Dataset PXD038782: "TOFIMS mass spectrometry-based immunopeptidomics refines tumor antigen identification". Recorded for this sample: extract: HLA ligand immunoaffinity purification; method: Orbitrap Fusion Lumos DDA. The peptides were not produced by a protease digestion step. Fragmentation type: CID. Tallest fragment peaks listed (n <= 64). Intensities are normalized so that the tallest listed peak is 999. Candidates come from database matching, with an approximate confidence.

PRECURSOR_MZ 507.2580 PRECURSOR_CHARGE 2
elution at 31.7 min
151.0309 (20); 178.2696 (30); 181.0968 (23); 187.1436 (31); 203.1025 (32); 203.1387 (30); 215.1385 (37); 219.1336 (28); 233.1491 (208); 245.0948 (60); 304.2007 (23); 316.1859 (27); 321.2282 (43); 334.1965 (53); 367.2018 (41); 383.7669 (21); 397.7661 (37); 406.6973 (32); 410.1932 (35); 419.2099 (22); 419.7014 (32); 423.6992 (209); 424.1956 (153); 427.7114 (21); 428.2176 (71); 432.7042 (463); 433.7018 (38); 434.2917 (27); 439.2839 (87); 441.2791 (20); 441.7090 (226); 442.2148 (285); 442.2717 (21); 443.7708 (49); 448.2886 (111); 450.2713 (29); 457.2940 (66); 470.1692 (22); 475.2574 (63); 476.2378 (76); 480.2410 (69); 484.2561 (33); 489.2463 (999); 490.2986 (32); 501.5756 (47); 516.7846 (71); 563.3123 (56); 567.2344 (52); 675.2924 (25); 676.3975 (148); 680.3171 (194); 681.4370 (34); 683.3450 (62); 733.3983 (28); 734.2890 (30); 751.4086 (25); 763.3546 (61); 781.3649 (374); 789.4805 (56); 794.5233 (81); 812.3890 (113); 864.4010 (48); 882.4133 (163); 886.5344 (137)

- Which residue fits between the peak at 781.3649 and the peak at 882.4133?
  With a residue mass of 101.0477, threonine (T) matches the gap of 101.0484.

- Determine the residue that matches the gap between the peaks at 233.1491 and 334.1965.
  Delta = 101.0474; match: threonine (T) (residue mass 101.0477).

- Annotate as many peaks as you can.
  233.1491 y2+; 334.1965 y3+; 245.0948 b2+; 567.2344 b5+; 680.3171 b6+; 781.3649 b7+; 882.4133 b8+; 441.7090 b8++; 215.1385 y2-H2O+; 316.1859 y3-H2O+; 751.4086 y7-H2O+; 181.0968 b2-CH4SO+; 763.3546 b7-H2O+; 864.4010 b8-H2O+; 432.7042 b8-H2O++; 475.2574 parent-CH4SO++

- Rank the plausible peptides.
  M(ox)PHGQLTTI
Confidence: secure, 99%

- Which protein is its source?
  Thymocyte selection-associated high mobility group box protein TOX (TOX, O94900), residues 174 to 182.

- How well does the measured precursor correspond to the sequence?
  The calculated m/z is 507.2579, so the error is +0.3 ppm.

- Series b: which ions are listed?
  b2, b5, b6, b7 and b8.

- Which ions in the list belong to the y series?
  y2 and y3.